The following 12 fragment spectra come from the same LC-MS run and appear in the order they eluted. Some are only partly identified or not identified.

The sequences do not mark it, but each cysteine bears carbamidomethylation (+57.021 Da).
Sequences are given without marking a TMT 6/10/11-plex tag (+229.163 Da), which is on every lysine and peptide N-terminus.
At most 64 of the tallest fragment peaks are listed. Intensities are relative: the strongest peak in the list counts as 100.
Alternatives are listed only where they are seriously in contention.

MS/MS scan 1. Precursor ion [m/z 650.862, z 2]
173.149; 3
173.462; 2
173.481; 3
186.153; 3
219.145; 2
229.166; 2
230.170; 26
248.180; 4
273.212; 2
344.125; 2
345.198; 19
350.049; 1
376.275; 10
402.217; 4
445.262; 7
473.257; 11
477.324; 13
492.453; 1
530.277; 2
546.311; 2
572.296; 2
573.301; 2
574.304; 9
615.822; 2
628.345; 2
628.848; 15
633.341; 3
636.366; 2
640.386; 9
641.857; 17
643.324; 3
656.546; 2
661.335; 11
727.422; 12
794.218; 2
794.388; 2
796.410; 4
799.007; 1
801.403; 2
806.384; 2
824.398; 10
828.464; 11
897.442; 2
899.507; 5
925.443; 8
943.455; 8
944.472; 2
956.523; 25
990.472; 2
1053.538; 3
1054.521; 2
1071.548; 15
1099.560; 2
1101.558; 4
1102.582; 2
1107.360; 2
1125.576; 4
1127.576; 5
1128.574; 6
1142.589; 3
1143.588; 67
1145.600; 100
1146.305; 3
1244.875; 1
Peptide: N(+0.98)GATSYTK, 99%
Calculated monoisotopic mass: 1299.7076 Da | Order not fixed by the main ion series: none
Identified fragments: {"cleaved tag": 230.170, "b1": 345.198, "y1": 376.275, "b2": 402.217, "a3": 445.262, "b3": 473.257, "y2": 477.324, "a4": 546.311, "b4": 574.304, "a5": 633.341, "y3": 640.386, "p-H2O++": 641.857, "b5-H2O": 643.324, "b5": 661.335, "y4": 727.422, "b6-H2O": 806.384, "b6": 824.398, "y5": 828.464, "y6": 899.507, "b7": 925.443, "y7": 956.523}

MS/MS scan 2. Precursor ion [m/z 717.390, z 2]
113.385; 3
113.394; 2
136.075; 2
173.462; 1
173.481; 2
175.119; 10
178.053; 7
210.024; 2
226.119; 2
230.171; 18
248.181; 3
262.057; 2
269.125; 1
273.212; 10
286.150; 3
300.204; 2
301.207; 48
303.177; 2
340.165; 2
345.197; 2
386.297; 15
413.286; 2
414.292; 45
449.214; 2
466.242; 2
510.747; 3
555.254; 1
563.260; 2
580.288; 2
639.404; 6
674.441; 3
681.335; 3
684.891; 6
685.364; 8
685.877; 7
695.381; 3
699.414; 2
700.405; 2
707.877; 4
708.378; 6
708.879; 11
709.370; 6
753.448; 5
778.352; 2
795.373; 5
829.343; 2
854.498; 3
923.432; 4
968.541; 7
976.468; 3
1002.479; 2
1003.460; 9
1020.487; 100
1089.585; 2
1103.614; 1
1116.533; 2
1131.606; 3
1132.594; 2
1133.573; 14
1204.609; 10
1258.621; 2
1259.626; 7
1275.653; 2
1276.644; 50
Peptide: AIPQNTNYQR, 99%
Calculated monoisotopic mass: 1432.7626 Da | Order not fixed by the main ion series: none
Identified fragments: {"Y immonium": 136.075, "y1": 175.119, "int(PQ)": 226.119, "cleaved tag": 230.171, "a1": 273.212, "y2-NH3": 286.150, "b1": 301.207, "y2": 303.177, "int(PQN)": 340.165, "a2": 386.297, "b2": 414.292, "y3-NH3": 449.214, "y3": 466.242, "y8++": 510.747, "int(PQNTN)": 555.254, "y4-NH3": 563.260, "y4": 580.288, "b4": 639.404, "y5": 681.335, "p-H2O++": 708.378, "p-NH3++": 708.879, "b5": 753.448, "y6-NH3": 778.352, "y6": 795.373, "b6": 854.498, "y7": 923.432, "b7": 968.541, "y8-H2O": 1002.479, "y8-NH3": 1003.460, "y8": 1020.487, "a8": 1103.614, "b8": 1131.606, "y9": 1133.573}

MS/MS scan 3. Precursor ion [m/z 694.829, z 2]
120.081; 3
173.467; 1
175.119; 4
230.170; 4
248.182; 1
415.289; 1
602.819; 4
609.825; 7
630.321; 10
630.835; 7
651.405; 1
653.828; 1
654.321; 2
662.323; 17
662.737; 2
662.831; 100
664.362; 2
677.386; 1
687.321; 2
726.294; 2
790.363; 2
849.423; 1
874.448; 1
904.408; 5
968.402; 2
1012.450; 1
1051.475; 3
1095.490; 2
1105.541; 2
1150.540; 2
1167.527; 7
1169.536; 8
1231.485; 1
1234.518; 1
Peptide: M(+15.99)M(+31.99)ADQNFVR, 40%
Identified fragments: {"F immonium": 120.081, "y1": 175.119, "cleaved tag": 230.170, "p-CH4SO++": 662.831, "b4": 726.294, "b5-CH4SO": 790.363, "y7": 849.423, "b6-CH4SO": 904.408, "b6": 968.402, "y8": 1012.450, "b7-CH4SO": 1051.475, "b8-CH4SO": 1150.540}

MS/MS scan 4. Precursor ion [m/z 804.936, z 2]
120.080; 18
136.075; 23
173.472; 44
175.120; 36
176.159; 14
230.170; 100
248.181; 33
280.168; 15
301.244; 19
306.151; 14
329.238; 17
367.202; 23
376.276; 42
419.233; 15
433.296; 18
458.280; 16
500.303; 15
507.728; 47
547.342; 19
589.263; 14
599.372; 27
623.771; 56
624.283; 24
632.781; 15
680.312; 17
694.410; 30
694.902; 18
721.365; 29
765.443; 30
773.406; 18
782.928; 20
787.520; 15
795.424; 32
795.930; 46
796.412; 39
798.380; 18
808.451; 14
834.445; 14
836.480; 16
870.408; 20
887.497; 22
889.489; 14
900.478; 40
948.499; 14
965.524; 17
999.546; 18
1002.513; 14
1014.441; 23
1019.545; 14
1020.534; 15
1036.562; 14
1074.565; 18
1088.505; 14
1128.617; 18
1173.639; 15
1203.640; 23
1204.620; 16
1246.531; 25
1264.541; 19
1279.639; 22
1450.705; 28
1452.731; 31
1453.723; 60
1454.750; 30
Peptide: VYNDLNALATER with an M+1 precursor, 99%
Calculated monoisotopic mass: 1606.8518 Da | Organism: Chlamydomonas reinhardtii | Order not fixed by the main ion series: Y2-N3, L8-A9, T10-E11
Identified fragments: {"Y immonium": 136.075, "y1": 175.120, "cleaved tag": 230.170, "a1": 301.244, "b1": 329.238, "b4": 721.365, "p-H2O++": 795.424, "p-NH3++": 795.930, "b5": 834.445, "y8": 887.497, "b6": 948.499, "y9": 1002.513, "b7": 1019.545, "b9": 1203.640, "y11": 1279.639}

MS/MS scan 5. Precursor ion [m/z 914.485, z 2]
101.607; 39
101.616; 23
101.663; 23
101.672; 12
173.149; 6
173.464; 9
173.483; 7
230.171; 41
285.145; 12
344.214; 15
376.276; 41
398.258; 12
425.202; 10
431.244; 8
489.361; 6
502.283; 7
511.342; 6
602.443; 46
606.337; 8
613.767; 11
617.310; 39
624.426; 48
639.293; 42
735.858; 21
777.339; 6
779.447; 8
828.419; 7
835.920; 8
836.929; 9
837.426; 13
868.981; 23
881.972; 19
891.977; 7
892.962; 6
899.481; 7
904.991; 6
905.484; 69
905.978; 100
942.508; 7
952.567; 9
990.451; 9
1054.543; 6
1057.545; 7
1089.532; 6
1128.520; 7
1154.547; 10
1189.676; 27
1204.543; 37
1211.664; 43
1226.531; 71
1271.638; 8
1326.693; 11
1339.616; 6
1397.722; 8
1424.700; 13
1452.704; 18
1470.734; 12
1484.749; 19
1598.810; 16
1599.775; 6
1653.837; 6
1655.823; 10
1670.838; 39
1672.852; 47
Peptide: NSADCVNVDLLK and a sodium ion in place of a proton (+21.982 Da), position not fixed by the fragments, 90%
Organism: Chlamydomonas reinhardtii
Identified fragments: {"cleaved tag": 230.171, "b1": 344.214, "y1": 376.276, "b2": 431.244, "y2": 489.361, "b3": 502.283, "y3": 602.443, "y8++": 606.337, "b4": 617.310, "b5": 777.339, "p-H2O++": 905.484, "p-NH3++": 905.978, "y6": 952.567, "b7": 990.451, "y8": 1211.664, "b9": 1226.531, "y9": 1326.693, "b10": 1339.616, "y10": 1397.722, "a11": 1424.700, "b11": 1452.704, "y11": 1484.749}

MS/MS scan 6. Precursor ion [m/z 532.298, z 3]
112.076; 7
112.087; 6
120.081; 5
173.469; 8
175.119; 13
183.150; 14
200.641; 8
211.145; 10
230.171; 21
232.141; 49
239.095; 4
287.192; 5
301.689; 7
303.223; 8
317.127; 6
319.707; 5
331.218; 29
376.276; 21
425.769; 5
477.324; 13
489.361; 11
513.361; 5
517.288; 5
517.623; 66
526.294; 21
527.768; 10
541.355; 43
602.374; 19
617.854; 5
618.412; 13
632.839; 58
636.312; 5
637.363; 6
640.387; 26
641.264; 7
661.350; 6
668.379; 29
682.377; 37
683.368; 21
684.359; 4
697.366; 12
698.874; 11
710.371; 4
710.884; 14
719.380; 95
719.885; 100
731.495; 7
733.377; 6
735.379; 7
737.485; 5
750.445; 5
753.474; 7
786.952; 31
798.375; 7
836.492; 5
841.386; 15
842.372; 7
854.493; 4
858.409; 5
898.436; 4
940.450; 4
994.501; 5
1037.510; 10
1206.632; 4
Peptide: unassigned

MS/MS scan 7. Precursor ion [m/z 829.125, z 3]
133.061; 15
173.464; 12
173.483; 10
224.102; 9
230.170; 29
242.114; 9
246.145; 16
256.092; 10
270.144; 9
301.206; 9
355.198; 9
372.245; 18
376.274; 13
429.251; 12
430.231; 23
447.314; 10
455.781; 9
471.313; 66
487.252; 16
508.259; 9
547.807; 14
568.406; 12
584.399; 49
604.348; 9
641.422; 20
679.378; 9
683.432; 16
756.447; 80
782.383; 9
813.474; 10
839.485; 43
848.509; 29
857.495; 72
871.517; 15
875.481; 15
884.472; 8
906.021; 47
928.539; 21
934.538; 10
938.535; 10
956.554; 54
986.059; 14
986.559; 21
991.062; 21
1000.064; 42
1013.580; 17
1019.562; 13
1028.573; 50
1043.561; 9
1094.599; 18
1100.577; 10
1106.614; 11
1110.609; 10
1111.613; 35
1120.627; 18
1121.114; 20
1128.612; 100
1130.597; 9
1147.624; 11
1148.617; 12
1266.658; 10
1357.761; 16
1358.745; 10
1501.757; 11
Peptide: AAVIGDTVGDPLKDTSGPSLN, 99%
Calculated monoisotopic mass: 2484.3477 Da | Organism: Chlamydomonas reinhardtii | Order not fixed by the main ion series: P11-L12, T15-S16, P18-S19
Identified fragments: {"y1": 133.061, "int(SGP-H2O)": 224.102, "cleaved tag": 230.170, "int(SGP)": 242.114, "y2": 246.145, "b1": 301.206, "int(GPSL)": 355.198, "b2": 372.245, "y4": 430.231, "b3": 471.313, "y5": 487.252, "int(PLK)": 568.406, "b4": 584.399, "b5": 641.422, "y11++": 679.378, "int(DPLK)": 683.432, "b6": 756.447, "b7-H2O": 839.485, "b13++": 848.509, "b7": 857.495, "int(PLKDTS)": 871.517, "b14++": 906.021, "b8": 956.554, "b16-H2O++": 991.062, "b16++": 1000.064, "b9": 1013.580, "b17-H2O++": 1019.562, "b17++": 1028.573, "b10-H2O": 1110.609, "b19-H2O++": 1111.613, "b19++": 1120.627, "b10": 1128.612, "y9-NH3": 1130.597, "y9": 1147.624, "y11": 1357.761}

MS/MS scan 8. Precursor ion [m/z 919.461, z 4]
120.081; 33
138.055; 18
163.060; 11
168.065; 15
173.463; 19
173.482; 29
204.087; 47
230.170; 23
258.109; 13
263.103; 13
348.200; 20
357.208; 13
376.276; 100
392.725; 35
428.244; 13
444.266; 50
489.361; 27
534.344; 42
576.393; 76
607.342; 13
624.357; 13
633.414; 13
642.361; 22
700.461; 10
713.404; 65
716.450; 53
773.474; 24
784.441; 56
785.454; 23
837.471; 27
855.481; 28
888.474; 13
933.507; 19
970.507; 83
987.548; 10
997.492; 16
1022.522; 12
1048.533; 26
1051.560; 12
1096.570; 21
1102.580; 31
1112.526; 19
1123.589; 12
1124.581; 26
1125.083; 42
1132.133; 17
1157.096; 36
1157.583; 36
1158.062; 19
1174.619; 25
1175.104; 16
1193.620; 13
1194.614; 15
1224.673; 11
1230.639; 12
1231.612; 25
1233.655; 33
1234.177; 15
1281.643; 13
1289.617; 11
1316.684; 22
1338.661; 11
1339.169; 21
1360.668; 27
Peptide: VDPTAAADFDGAPDKNFGVDVDCGGM(+15.99)SIK with an M+2 precursor, 99%
Calculated monoisotopic mass: 3671.8056 Da | Organism: Chlamydomonas reinhardtii | Order not fixed by the main ion series: V1-D2, P3-T4, F9-G11, P13-N16, F17-G18, V19-D20, G24-M26
Identified fragments: {"F immonium": 120.081, "cleaved tag": 230.170, "int(AAD)": 258.109, "int(DF)": 263.103, "y1": 376.276, "b2": 444.266, "y2": 489.361, "y3": 576.393, "b4-H2O": 624.357, "b4": 642.361, "b5": 713.404, "y5-CH4SO": 716.450, "y6-CH4SO": 773.474, "b6": 784.441, "y6": 837.471, "b7": 855.481, "int(PDKNFG)": 888.474, "y7-CH4SO": 933.507, "b8": 970.507, "y7": 997.492, "b16++": 1022.522, "y8-CH4SO": 1048.533, "y8": 1112.526, "b18++": 1124.581, "y17-CH4SO++": 1125.083, "y17++": 1157.096, "b20++": 1231.612, "b11": 1289.617, "b22++": 1338.661, "b22++ isotope": 1339.169, "b12": 1360.668}

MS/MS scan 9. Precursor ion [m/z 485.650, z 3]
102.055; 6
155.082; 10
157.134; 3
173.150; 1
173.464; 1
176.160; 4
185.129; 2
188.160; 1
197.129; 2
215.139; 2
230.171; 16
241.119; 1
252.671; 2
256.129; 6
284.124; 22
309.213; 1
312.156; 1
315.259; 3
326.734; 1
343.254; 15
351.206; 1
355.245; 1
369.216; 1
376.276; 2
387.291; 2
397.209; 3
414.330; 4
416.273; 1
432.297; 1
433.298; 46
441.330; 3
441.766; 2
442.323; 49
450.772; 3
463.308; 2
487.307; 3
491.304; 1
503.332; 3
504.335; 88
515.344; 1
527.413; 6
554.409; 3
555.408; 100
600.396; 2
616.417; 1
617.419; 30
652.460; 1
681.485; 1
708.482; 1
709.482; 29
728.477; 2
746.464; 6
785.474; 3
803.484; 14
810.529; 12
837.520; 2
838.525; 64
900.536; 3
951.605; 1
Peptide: unidentified

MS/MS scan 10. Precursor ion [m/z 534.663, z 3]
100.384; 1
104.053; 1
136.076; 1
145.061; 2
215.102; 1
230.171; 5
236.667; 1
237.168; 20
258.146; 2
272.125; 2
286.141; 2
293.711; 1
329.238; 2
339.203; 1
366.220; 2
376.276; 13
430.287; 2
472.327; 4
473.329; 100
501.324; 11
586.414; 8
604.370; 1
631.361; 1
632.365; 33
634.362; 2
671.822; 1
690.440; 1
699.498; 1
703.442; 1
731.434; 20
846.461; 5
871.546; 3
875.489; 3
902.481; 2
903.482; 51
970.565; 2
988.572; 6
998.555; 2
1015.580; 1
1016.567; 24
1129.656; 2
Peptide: VTAMVN(+0.98)GLLPK, 99%
Calculated monoisotopic mass: 1600.9628 Da | Order not fixed by the main ion series: none
Identified fragments: {"M immonium": 104.053, "int(VN(+0.98))": 215.102, "cleaved tag": 230.171, "y2++": 237.168, "int(VN(+0.98)G)": 272.125, "int(N(+0.98)GL)": 286.141, "y3++": 293.711, "b1": 329.238, "y1": 376.276, "b2": 430.287, "y2": 473.329, "b3": 501.324, "y3": 586.414, "a4": 604.370, "b4": 632.365, "y4": 699.498, "a5": 703.442, "b5": 731.434, "b6": 846.461, "y6": 871.546, "a7": 875.489, "b7": 903.482, "a8": 988.572, "b8-H2O": 998.555, "b8": 1016.567, "b9": 1129.656}

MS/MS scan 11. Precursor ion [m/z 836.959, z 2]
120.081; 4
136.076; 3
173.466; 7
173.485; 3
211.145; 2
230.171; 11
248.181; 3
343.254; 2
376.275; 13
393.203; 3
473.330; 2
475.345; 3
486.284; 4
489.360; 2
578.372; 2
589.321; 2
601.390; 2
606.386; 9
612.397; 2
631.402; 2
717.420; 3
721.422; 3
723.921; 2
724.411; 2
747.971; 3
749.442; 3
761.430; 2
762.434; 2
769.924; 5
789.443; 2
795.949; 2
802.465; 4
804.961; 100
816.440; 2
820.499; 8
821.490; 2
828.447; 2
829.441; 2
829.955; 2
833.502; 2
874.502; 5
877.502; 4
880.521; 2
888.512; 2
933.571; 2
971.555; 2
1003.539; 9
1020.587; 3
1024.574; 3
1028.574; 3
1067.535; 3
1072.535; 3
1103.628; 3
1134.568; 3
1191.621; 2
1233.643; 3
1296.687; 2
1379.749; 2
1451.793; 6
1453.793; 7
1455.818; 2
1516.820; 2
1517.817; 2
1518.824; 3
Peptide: M(+31.99)LM(+15.99)SIVDMVK, 40%
Identified fragments: {"cleaved tag": 230.171, "y1": 376.275, "b1": 393.203, "y2": 475.345, "b3-CH4SO": 589.321, "y3": 606.386, "y4": 721.422, "b5-CH4SO": 789.443, "y5-H2O": 802.465, "p-CH4SO++": 804.961, "p-NH3++": 828.447, "b6-CH4SO": 888.512, "y6": 933.571, "b7-CH4SO": 1003.539, "y7": 1020.587, "b7": 1067.535, "b9-CH4SO": 1233.643}

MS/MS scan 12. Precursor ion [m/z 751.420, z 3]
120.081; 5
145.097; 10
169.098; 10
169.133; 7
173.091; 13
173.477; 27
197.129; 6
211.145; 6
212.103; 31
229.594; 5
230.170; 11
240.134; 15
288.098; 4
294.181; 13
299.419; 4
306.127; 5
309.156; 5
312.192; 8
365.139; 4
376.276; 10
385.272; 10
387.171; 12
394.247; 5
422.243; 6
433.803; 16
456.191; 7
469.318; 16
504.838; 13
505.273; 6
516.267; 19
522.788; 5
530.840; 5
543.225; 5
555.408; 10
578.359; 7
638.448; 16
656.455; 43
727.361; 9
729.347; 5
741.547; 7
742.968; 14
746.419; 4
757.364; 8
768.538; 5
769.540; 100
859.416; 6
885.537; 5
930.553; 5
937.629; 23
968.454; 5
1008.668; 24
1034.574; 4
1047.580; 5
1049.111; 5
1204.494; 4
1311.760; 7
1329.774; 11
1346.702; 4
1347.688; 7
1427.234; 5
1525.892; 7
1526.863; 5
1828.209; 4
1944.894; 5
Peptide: LLVTLPAAM(+15.99)SSPVPNPLTAD, 90%
Calculated monoisotopic mass: 2251.2337 Da | Order not fixed by the main ion series: L1-V3, P6-A7, M9-S11, P12-V13, P14-N15, P16-L17, T18-D20
Identified fragments: {"cleaved tag": 230.170, "int(PAA)": 240.134, "int(PVP)": 294.181, "y3": 306.127, "int(PNP)": 309.156, "int(TLP)": 312.192, "int(PAAM(+15.99))": 387.171, "int(PNPL)": 422.243, "y5": 516.267, "b3": 555.408, "b4-H2O": 638.448, "b4": 656.455, "y7": 727.361, "a5": 741.547, "b5": 769.540, "b7": 937.629, "b8": 1008.668, "b11-H2O": 1311.760, "b11": 1329.774, "b13": 1525.892}

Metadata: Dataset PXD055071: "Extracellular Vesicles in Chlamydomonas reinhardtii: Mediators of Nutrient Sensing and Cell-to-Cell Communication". Material from Chlamydomonas reinhardtii was analysed. Recorded for this sample: material: extracellular vesicles from culture medium. Digestion of the proteins employed trypsin. Peptides were fragmented with HCD and the spectra were recorded on Orbitrap Fusion.